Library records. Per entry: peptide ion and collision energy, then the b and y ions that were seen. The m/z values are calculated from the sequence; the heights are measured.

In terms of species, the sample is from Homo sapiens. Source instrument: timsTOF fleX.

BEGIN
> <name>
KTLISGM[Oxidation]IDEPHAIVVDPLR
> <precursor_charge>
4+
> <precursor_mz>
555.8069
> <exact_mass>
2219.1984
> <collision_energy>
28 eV
       m/z    rel_int        ion
   374.207       51.0    b(7)^2+
   385.256       37.6       y(3)
   456.318       32.5       b(4)
   500.283       32.5       y(4)
   552.784        7.0   b(10)^2+
   558.830       38.2   y(10)^2+
   599.351       45.2       y(5)
   600.372       33.8       b(6)
   623.351      100.0   y(11)^2+
   680.865       43.9   y(12)^2+
   698.420       24.2       y(6)
   705.358       36.3   b(13)^2+
   737.407       51.0   y(13)^2+
   747.407       39.5       b(7)
   761.900       35.0   b(14)^2+
   810.924       35.0   y(14)^2+
   811.435        6.4   b(15)^2+
   811.504       26.1       y(7)
   882.541       21.0       y(8)
   975.518       14.0       b(9)
  1019.600        5.7       y(9)
  1116.652        5.7      y(10)
END

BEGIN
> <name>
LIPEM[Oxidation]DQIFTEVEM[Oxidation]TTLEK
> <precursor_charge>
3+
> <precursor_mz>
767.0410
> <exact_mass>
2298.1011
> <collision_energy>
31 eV
       m/z    rel_int        ion
   389.239       31.2       y(3)
   483.744       91.3    y(8)^2+
   490.287       37.0       y(4)
   548.266       76.8    y(9)^2+
   591.335       34.1       y(5)
   598.789       80.4   y(10)^2+
   672.324       53.6   y(11)^2+
   738.370      100.0       y(6)
   843.392       26.8       b(7)
   850.408       25.4   y(14)^2+
   867.413       42.0       y(7)
   956.476       23.2       b(8)
   966.481       29.7       y(8)
  1036.974       95.7   y(17)^2+
  1095.524       62.3       y(9)
  1103.544       43.5       b(9)
  1196.572       32.6      y(10)
  1204.592        7.2      b(10)
  1333.634       31.2      b(11)
END

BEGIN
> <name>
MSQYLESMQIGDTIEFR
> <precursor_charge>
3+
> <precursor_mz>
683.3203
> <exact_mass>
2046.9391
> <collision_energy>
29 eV
       m/z    rel_int        ion
   322.187       12.9       y(2)
   347.138        5.5       b(3)
   451.230        3.9       y(3)
   510.202       34.9       b(4)
   564.314       15.3       y(4)
   623.286       32.5       b(5)
   648.816       27.8   y(11)^2+
   665.362       24.3       y(5)
   713.338       17.7   y(12)^2+
   752.328       16.5       b(6)
   769.880       20.0   y(13)^2+
   780.389       22.7       y(6)
   837.410      100.0       y(7)
   839.360       16.1       b(7)
   851.411       22.7   y(14)^2+
   915.441       16.5   y(15)^2+
   950.494       36.5       y(8)
   970.401        8.6       b(8)
  1078.553       15.3       y(9)
  1098.459        4.3       b(9)
  1296.625       20.4      y(11)
END

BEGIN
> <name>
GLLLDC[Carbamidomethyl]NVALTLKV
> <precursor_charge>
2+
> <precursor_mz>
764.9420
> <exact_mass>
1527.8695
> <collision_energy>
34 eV
       m/z    rel_int        ion
   284.197       48.1       b(3)
   359.265       87.4       y(3)
   460.313       73.4       y(4)
   512.308       57.0       b(5)
   573.397      100.0       y(5)
   644.434       83.5       y(6)
   743.503       83.5       y(7)
   786.381       53.2       b(7)
   857.545       30.4       y(8)
   885.450       68.4       b(8)
   956.487       51.9       b(9)
  1132.603       36.7      y(10)
  1245.687       13.9      y(11)
  1358.771       64.6      y(12)
END

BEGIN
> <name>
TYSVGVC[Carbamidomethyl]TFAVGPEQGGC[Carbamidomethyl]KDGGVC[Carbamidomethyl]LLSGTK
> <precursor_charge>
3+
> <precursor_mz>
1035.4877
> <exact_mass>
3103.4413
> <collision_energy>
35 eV
       m/z    rel_int        ion
   305.182       21.2       y(3)
   352.150       30.7       b(3)
   505.298       43.1       y(5)
   508.240       51.1       b(5)
   607.309       39.4       b(6)
   618.382       32.8       y(6)
   767.339       39.4       b(7)
   868.387       16.1       b(8)
   931.940       37.2   y(18)^2+
   960.451       43.8   y(19)^2+
  1015.455       18.2       b(9)
  1045.504       27.7   y(21)^2+
  1169.562       54.7   y(23)^2+
  1185.561       26.3      b(11)
  1242.582       23.4      b(12)
  1249.577       13.9   y(24)^2+
  1327.622      100.0   y(26)^2+
  1429.151        6.6   b(28)^2+
END

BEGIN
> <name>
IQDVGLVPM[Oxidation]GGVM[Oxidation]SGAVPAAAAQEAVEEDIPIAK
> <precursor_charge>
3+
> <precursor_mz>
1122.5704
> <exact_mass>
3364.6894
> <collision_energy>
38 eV
       m/z    rel_int        ion
   428.287       38.7       y(4)
   456.245       84.0       b(4)
   541.371       46.2       y(5)
   626.351       33.0       b(6)
   725.419      100.0       b(7)
   785.440       50.0       y(7)
   861.949       65.1   y(17)^2+
   914.483       23.6       y(8)
   947.002       68.8   y(19)^2+
  1083.550       57.6      b(11)
  1084.589       54.7      y(10)
  1213.631        8.5      y(11)
  1321.146       71.7   y(27)^2+
  1412.727       50.0      y(13)
  1544.745        8.5      b(16)
END

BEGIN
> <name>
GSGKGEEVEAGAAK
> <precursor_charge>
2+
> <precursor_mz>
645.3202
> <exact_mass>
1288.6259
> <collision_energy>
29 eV
       m/z    rel_int        ion
   417.246      100.0       y(5)
   645.284       36.4       b(7)
   645.357       78.2       y(7)
   774.399       69.1       y(8)
   873.395       65.5       b(9)
   903.442       36.4       y(9)
   960.463       94.5      y(10)
END

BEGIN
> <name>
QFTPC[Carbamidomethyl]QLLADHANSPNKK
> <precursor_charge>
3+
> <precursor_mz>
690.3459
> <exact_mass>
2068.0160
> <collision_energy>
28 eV
       m/z    rel_int        ion
   276.134       39.8       b(2)
   377.182       74.1       b(3)
   486.303       36.1       y(4)
   541.273       74.1   y(10)^2+
   597.815      100.0   y(11)^2+
   634.265       32.4       b(5)
   654.357       57.4   y(12)^2+
   656.311       57.4   b(11)^2+
   687.378       50.9       y(6)
   758.416       46.3       y(7)
   798.402       81.5   y(14)^2+
   840.894       38.9   b(15)^2+
   846.928       93.5   y(15)^2+
   895.474       36.1       y(8)
   897.452       99.1   y(16)^2+
   970.986       25.0   y(17)^2+
  1081.538       59.3      y(10)
  1435.765        8.3      y(13)
END

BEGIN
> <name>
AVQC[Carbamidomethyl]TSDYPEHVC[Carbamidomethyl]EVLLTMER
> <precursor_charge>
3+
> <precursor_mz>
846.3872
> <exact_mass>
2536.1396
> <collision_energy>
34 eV
       m/z    rel_int        ion
   459.202       62.5       b(4)
   560.250       90.3       b(5)
   649.334       29.2       y(5)
   762.309       86.1       b(7)
   806.895      100.0   y(13)^2+
   861.486       36.1       y(7)
   888.426       95.8   y(14)^2+
   925.372       90.3       b(8)
   945.940       66.7   y(15)^2+
   989.456       65.3   y(16)^2+
   990.529       50.0       y(8)
  1039.980       50.0   y(17)^2+
  1119.995       73.6   y(18)^2+
  1150.559       75.0       y(9)
  1184.024       37.5   y(19)^2+
END